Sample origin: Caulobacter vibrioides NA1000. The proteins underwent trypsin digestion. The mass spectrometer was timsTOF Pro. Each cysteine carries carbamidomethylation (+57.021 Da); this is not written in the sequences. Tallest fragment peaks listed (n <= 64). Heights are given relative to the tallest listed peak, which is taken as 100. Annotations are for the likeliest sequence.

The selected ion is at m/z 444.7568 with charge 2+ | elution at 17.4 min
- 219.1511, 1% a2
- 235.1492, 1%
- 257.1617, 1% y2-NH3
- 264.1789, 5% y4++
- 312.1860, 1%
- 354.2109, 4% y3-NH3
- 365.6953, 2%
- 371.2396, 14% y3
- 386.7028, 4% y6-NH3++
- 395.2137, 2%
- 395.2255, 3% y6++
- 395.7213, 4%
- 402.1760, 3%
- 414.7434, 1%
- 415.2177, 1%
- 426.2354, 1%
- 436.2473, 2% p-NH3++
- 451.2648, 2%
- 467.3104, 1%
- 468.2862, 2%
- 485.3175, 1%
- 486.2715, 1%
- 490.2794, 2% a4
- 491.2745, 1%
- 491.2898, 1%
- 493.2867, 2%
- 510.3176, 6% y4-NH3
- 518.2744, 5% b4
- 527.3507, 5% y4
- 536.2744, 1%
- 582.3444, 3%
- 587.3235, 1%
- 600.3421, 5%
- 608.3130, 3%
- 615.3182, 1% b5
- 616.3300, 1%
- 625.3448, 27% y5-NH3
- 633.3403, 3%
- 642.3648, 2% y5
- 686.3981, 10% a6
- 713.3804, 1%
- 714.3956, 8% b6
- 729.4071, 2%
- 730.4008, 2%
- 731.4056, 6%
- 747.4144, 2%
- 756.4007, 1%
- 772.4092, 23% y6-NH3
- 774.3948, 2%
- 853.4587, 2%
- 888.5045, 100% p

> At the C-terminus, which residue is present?
Arginine, i.e. R.

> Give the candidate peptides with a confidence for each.
VFDRPVR
Estimated probability: 99%